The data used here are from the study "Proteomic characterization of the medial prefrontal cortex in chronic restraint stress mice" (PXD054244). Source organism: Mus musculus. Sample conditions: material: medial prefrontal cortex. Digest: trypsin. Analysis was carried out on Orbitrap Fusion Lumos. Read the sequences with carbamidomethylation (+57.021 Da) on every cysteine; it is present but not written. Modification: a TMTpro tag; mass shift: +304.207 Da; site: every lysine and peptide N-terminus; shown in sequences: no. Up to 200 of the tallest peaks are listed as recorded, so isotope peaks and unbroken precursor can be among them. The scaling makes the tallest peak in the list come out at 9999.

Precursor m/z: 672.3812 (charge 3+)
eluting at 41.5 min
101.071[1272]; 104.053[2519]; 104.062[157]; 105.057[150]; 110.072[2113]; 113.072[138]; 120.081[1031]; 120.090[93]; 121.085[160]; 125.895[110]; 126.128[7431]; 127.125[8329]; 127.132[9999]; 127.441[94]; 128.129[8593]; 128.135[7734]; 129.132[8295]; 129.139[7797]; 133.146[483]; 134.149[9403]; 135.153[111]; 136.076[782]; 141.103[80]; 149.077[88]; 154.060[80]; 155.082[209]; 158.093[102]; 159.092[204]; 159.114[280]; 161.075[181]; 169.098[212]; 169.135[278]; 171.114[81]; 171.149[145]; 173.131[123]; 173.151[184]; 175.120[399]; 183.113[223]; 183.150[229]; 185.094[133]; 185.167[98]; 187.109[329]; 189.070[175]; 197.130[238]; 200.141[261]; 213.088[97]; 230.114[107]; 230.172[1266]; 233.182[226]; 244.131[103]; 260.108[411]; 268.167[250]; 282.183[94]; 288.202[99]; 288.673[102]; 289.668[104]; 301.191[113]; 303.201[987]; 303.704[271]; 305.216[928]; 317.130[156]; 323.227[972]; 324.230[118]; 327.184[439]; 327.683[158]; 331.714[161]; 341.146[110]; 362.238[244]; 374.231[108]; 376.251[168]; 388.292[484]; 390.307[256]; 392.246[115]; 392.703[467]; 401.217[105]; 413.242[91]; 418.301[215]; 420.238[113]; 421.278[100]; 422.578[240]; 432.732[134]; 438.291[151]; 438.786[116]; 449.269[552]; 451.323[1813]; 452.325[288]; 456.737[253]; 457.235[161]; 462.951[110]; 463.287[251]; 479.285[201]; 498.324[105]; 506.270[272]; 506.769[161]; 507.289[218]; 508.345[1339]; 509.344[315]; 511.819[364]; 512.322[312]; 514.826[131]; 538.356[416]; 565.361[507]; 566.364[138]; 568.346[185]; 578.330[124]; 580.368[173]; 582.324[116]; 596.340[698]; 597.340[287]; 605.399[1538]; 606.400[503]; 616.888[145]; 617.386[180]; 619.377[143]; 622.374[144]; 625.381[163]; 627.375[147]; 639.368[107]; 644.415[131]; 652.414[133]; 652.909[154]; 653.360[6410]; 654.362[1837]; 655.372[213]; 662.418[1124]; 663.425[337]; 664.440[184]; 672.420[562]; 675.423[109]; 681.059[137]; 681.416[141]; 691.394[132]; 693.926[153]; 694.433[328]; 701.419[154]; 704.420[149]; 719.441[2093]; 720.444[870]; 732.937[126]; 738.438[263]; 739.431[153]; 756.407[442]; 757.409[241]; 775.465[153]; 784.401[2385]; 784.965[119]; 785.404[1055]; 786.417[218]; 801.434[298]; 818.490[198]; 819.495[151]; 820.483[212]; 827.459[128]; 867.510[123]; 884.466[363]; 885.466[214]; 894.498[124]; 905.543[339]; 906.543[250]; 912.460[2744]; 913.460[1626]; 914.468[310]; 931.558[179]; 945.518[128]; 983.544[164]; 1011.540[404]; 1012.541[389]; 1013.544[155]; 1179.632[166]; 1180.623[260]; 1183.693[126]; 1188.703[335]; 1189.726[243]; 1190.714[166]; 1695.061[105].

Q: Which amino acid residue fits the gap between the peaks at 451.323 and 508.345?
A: The gap comes to 57.022. The residue that fits is glycine (G), residue mass 57.021.

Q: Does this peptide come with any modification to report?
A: None to report.

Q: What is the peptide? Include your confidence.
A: GSFGMQVVSVGGPGK (confident)

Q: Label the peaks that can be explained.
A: {"101.071": "imm. Q", "104.053": "imm. M", "105.057": "imm. M M+1", "120.081": "imm. F", "121.085": "imm. F M+1", "126.128": "tag reporter", "127.125": "tag reporter", "127.132": "tag reporter", "128.129": "tag reporter", "128.135": "tag reporter", "129.132": "tag reporter", "129.139": "tag reporter", "133.146": "tag reporter", "134.149": "tag reporter", "135.153": "tag reporter", "155.082": "internal-GP", "159.114": "internal-VS-28", "161.075": "internal-GM-28", "169.098": "internal-VS-18", "187.109": "internal-VS", "189.070": "internal-GM", "244.131": "internal-SVG", "260.108": "internal-MQ", "303.201": "y3^2", "303.704": "y3^2 M+1", "305.216": "tag ion", "317.130": "internal-GMQ", "331.714": "y4^2", "362.238": "b1", "421.278": "a2", "449.269": "b2", "451.323": "y1", "452.325": "y1 M+1", "508.345": "y2", "509.344": "y2 M+1", "568.346": "a3", "578.330": "b3-18", "596.340": "b3", "597.340": "b3 M+1", "605.399": "y3", "606.400": "y3 M+1", "653.360": "b4", "654.362": "b4 M+1", "662.418": "y4", "663.425": "y4 M+1", "719.441": "y5", "720.444": "y5 M+1", "756.407": "a5", "757.409": "a5 M+1", "784.401": "b5", "785.404": "b5 M+1", "827.459": "y14^2", "884.466": "a6", "885.466": "a6 M+1", "905.543": "y7", "906.543": "y7 M+1", "912.460": "b6", "913.460": "b6 M+1", "914.468": "b6 M+2", "1011.540": "b7", "1012.541": "b7 M+1", "1013.544": "b7 M+2", "1179.632": "b9-18"}

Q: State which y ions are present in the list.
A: y1, y2, y3, y4, y5, y7 and y14.

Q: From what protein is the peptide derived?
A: Constitutive coactivator of PPAR-gamma-like protein 2 (Fam120c, Q8C3F2), residues 973 to 987.